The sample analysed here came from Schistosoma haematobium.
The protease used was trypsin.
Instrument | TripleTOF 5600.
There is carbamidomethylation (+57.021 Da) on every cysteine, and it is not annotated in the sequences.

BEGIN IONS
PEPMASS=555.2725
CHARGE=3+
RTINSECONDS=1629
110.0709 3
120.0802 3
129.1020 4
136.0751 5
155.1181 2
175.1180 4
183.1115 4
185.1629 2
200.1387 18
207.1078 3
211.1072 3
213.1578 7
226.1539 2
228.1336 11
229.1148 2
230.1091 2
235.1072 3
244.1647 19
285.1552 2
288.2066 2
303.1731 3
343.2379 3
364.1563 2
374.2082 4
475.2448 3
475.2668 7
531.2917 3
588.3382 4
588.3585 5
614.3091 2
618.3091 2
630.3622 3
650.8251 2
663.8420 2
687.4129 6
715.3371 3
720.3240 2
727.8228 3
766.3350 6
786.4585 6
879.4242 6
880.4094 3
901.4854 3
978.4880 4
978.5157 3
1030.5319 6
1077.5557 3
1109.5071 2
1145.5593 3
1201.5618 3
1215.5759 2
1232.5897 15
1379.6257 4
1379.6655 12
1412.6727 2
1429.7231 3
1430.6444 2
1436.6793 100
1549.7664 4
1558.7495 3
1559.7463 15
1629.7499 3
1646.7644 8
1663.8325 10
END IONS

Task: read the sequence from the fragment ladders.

The precursor, m/z 555.2725 with charge state 3+, has neutral mass 1662.796 Da.

Series: y; read from: C-terminus; start: water plus a proton (19.018):
y1 175.1180: +156.1002 = R
y2 288.2066: +113.0886 = L/I
y4 531.2917: +243.0851 = a gap, perhaps D + Q, or E + N, or G + W
y5 630.3622: +99.0705 = V
y6 786.4585: +156.0963 = R
y7 901.4854: +115.0269 = D
y8 1030.5319: +129.0465 = E
y9 1145.5593: +115.0274 = D
y10 1232.5897: +87.0304 = S
y11 1379.6655: +147.0758 = F
y12 1436.6793: +57.0138 = G
y13 1549.7664: +113.0871 = L/I
Interval from the last y ion to the full peptide (MH+): 114.04 = N

b ions: N-terminus first, starting mass one proton (1.007):
b2 228.1336: +227.1263 = a gap, perhaps A + R, or L/I + N, or Q + V
b3 285.1552: +57.0216 = G

Putting the steps together: NLGFSDEDRV{243.0851}LR. This is not a full sequence. L stands for leucine or isoleucine, which have the same mass.

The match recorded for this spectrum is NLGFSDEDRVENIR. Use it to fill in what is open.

Gap 243.0851 -> EN (243.086)
Whole peptide: calculated 1662.796 Da, measured 1662.796.

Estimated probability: 0.99
Interpreted peaks: imm(F) 120.0802 | y1 175.1180 | a2 200.1387 | b2-17 211.1072 | b2 228.1336 | FS internal 235.1072 | b3 285.1552 | y2 288.2066 | y4 531.2917 | y5 630.3622 | y6 786.4585 | y7 901.4854 | y8 1030.5319 | y9 1145.5593 | y10-17 1215.5759 | y10 1232.5897 | y11 1379.6655 | y12 1436.6793 | y13 1549.7664